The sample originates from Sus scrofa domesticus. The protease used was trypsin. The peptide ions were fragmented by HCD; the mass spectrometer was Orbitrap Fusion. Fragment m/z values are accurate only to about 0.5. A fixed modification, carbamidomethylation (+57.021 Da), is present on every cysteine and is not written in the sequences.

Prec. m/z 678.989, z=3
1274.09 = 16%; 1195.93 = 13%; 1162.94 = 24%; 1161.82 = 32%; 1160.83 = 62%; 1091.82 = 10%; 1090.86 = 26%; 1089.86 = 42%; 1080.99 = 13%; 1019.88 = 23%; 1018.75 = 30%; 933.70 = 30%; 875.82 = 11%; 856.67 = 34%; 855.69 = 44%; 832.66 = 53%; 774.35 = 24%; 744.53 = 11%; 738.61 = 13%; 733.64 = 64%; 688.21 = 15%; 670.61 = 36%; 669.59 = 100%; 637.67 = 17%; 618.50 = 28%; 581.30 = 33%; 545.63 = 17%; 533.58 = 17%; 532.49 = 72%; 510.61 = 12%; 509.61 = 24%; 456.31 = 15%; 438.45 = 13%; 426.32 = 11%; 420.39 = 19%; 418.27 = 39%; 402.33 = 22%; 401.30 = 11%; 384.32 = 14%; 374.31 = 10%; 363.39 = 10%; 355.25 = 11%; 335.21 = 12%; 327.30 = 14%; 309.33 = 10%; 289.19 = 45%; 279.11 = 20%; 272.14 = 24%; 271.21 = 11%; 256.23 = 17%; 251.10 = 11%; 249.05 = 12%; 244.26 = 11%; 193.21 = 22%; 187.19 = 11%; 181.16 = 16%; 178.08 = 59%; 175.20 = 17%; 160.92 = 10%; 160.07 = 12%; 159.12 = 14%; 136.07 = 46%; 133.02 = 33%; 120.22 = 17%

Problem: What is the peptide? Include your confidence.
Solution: CQEAATTIAAYWHGTQAR
Chance of being right: 0.99

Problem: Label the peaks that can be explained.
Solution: 175.20 [y1], 289.19 [b2], 374.31 [y3], 401.30 [b3-NH3], 418.27 [b3], 509.61 [b10++], 532.49 [y5], 533.58 [y5 iso1], 545.63 [y9++], 637.67 [y11++], 669.59 [y6], 670.61 [y6 iso1], 688.21 [y12++], 738.61 [y13++], 744.53 [b7-H2O], 774.35 [y14++], 855.69 [y7], 1018.75 [y8], 1019.88 [y8 iso1], 1089.86 [y9], 1090.86 [y9 iso1], 1160.83 [y10], 1161.82 [y10 iso1]

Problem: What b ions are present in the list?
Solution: b2, b3 and b10.